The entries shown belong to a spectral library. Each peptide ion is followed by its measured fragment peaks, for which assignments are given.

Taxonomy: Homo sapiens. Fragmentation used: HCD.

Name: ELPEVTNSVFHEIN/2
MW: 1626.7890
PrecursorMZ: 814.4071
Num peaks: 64
101.072 51
102.056 94 a1
110.072 128 H immonium
120.082 179 F immonium
129.103 99
130.087 68
133.062 187 y1
136.076 142
147.114 141
169.098 56 int. SV-H2O
173.130 100 int. VT-CO
175.120 59
187.109 50 int. SV
194.382 63
197.130 178
199.109 359 int. PE-CO
201.125 115 int. VT
215.104 91
215.140 723 a2
225.125 107 b2-H2O
227.104 999 int. PE
229.120 50 y2-NH3
242.152 67
243.135 249 b2
246.146 72 y2
267.110 83 int. HE
272.161 56
298.178 117
302.137 77
322.178 60 b3-H2O
326.173 399 int. PEV
357.251 67
409.210 80
414.179 74 int. FHE
427.221 92 int. PEVT
451.221 93 b4-H2O
506.252 121
512.249 209 y4
527.265 51 int. FHEI
556.774 82
561.767 71
570.773 726
613.319 102
627.315 200 b11^2+
659.319 175 y5
684.335 83 y12-H2O^2+
684.831 169 y12-NH3^2+
693.342 493 y12^2+
714.320 51
758.390 65 y6
845.420 99 y7
914.443 93
928.458 124
959.465 161 y8
992.511 112
1011.499 80
1027.523 78
1043.490 124 y9-NH3
1060.512 422 y9
1140.534 124
1159.581 247 y10
1253.622 98 b11
1288.620 118 y11
1385.678 264 y12
Est. probability: 99%

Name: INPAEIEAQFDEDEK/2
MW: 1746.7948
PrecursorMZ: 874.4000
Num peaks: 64
120.080 51 F immonium
129.102 135 y1-H2O
141.102 242 int. PA-CO
147.113 146 y1
167.019 184
169.097 452 int. PA
171.149 64
183.113 126
199.144 113
200.139 60 a2
201.123 125
211.107 145 b2-NH3
212.102 54 int. NP
228.134 460 b2
229.118 135
244.091 56
245.075 101 int. DE
258.145 133 y2-H2O
276.156 190 y2
283.140 108 int. NPA
298.139 915 int. PAE
325.187 109 b3
383.228 171
391.182 149 y3
395.157 49
411.226 315 int. PAEI
412.180 147 int. NPAE
508.241 167 b5-NH3
520.224 199 y4
525.269 208 b5
540.265 248 int. PAEIE
544.221 107
635.249 275 y5
638.352 58 b6
739.362 59
751.837 53 y13-H2O^2+
752.333 153 y13-NH3^2+
760.840 999 y13^2+
782.321 399 y6
789.403 137
818.371 65
857.387 63
893.345 155 y7-NH3
894.368 54
902.495 58
910.374 257 y7
948.405 50
976.448 135
977.452 142
981.417 697 y8
1001.465 63
1089.523 59
1092.459 115
1110.459 781 y9
1112.478 121
1202.632 106
1223.542 612 y10
1301.689 107
1334.582 53 y11-H2O
1335.585 63 y11-H2O 13C
1352.589 421 y11
1423.619 160 y12
1520.680 357 y13
1521.656 284
Est. probability: 99%

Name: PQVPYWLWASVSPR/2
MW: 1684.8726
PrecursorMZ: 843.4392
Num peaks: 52
110.072 14
115.087 122
120.081 20
129.066 10
129.102 11
130.086 12
136.075 60 Y immonium
159.091 34 W immonium
173.128 12
175.119 49 y1
183.112 12
183.149 10
197.127 11 int. VP
198.123 97 a2
200.139 13
201.123 32
213.086 13
217.133 11
226.118 999 b2
233.127 44 int. PY-CO
245.128 35
255.145 14 y2-NH3
261.122 58 int. PY
272.172 32 y2
280.165 14
294.181 15
297.191 32 a3
308.159 16 b3-NH3
325.186 233 b3
359.204 48 y3
434.565 10
447.201 77 int. PYW
458.273 14 y4
486.306 20
532.294 10
545.303 76 y5
560.288 50 int. PYWL
616.342 103 y6
657.364 33
744.397 35
785.386 11 y7-NH3
802.415 177 y7
817.405 20 int. PYWLWA
907.459 18
915.497 119 y8
1101.570 116 y9
1264.643 37 y10
1343.704 12 y11-H2O
1361.696 594 y11
1362.369 16
1386.662 12
1460.768 106 y12
Est. probability: 99%

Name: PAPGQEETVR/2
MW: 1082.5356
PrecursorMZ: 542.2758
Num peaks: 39
127.087 91 int. PG-CO
129.102 249
130.086 74
136.076 67
141.102 524 a2
143.118 245
147.113 126
155.081 140 int. PG
169.097 233 b2
175.119 223 y1
199.108 56
227.103 59
255.145 45
258.145 56
274.188 41 y2
283.140 131 int. PGQ
290.145 53
343.234 70
372.187 69 y6-H2O^2+
375.236 114 y3
412.181 48 int. PGQE
444.547 45
445.721 115
449.717 110 y8-NH3^2+
458.230 811 y8^2+
492.242 105
493.748 43 y9^2+
504.277 183 y4
524.282 55
633.319 252 y5
744.352 42 y6-NH3
757.390 56
761.378 217 y6
801.371 86 y7-NH3
818.400 917 y7
886.428 46
912.331 52
915.452 999 y8
986.488 186 y9
Est. probability: 99%

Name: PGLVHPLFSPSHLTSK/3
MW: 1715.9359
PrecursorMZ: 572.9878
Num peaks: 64
110.072 210 H immonium
120.081 144 F immonium
147.113 65 y1
155.081 143 b2
183.149 181
187.144 241
197.129 218
201.124 211
211.144 110
215.139 250
216.098 292
229.119 155
233.165 173
237.134 48
261.160 141
268.165 129 b3
272.172 46
301.176 67 b6^2+
310.213 394
335.194 107 y3
339.238 51 a4
343.722 404
357.720 187 b7^2+
361.243 66
362.208 121
367.233 55 b4
385.214 136 y7^2+
407.240 106 int. GLVH
447.295 61
457.251 394
475.291 52
476.296 145 a5
490.288 160
504.292 458 b5
514.782 45
556.793 54
565.307 55
565.803 116
603.372 276
605.325 220
607.331 178 y11^2+
666.859 86 y12-H2O^2+
669.329 49
671.348 999
675.859 49 y12^2+
694.464 148
716.453 226
718.410 150
769.421 249 y7
810.450 126 y15^2+
818.417 696
831.485 212
847.453 159
856.455 201 y8
857.470 44
914.512 49
918.485 156
931.504 400
932.527 683
1003.519 316 y9
1032.549 45
1116.600 44 y10
1213.665 163 y11
1242.165 48
Est. probability: 99%